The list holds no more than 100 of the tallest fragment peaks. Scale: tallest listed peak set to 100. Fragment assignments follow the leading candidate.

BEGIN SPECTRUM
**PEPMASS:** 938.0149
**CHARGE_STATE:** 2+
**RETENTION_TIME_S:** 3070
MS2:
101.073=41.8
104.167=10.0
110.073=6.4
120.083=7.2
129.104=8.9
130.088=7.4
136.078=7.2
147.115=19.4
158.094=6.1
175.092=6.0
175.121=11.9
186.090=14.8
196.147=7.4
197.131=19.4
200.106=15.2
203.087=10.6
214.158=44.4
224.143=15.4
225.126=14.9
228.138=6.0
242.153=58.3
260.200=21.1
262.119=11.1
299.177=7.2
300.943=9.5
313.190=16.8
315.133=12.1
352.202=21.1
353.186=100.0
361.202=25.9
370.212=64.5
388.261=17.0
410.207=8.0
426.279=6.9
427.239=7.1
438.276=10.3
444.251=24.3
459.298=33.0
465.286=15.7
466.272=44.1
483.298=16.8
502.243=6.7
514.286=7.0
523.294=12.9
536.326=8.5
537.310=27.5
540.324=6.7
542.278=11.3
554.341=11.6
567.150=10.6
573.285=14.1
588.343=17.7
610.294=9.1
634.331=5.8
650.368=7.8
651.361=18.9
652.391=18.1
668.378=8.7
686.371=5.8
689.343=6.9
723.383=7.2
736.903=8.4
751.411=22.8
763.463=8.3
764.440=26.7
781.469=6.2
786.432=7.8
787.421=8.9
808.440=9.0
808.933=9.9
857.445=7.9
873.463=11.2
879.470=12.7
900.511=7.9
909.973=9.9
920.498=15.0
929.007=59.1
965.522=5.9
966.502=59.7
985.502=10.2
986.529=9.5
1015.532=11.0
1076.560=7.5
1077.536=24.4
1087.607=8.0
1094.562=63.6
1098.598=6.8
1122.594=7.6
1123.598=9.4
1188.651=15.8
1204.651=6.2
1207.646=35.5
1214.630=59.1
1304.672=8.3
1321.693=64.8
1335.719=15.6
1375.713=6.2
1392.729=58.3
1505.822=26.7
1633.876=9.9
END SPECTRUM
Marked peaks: a1 at 101.07, y1-H2O at 129.10, y1-NH3 at 130.09, immonium Y at 136.08, y1 at 147.12, internal AN-CO at 158.09, internal AN at 186.09, internal AQ at 200.11, a2 at 214.16, b2-H2O at 224.14, b2-NH3 at 225.13, internal NI at 228.14, b2 at 242.15, y2 at 260.20, internal LAN at 299.18, internal QLA at 313.19, b3-H2O at 352.20, b3-NH3 at 353.19, b3 at 370.21, y3 at 388.26, internal LQLA at 426.28, internal QLAN at 427.24, y4 at 459.30, b4-H2O at 465.29, b4-NH3 at 466.27, b4 at 483.30, b5-H2O at 536.33, b5-NH3 at 537.31, b5 at 554.34, y5 at 588.34, b6-H2O at 650.37, b6-NH3 at 651.36, b6 at 668.38, y6 at 751.41, b7-H2O at 763.46, b7-NH3 at 764.44, b7 at 781.47, y14-H2O 2+ at 808.44, y14-NH3 2+ at 808.93, y7 at 879.47, prec-H2O 2+ at 929.01, y8 at 966.50, y9-H2O at 1076.56, y9-NH3 at 1077.54, y9 at 1094.56, y10 at 1207.65, y11-NH3 at 1304.67, y11 at 1321.69, y12-NH3 at 1375.71, y12 at 1392.73, y13 at 1505.82, y14 at 1633.88
Candidates, best first:
1. QLQLANIQSQYEAQLK	0.99
Molecular formula: C82H135N23O27
Theoretical neutral mass: 1873.9898 Da
Matched intensity: 70%
Measured neutral mass: 1874.015 Da

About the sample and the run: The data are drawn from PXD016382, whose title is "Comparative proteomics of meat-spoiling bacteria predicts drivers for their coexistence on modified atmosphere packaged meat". Sample conditions: material: bacterial cells; medium: meat simulation medium; time: exponential growth phase. Digestion of the proteins employed trypsin. Acquisition details: instrument Q Exactive HF-X, fragmentation HCD.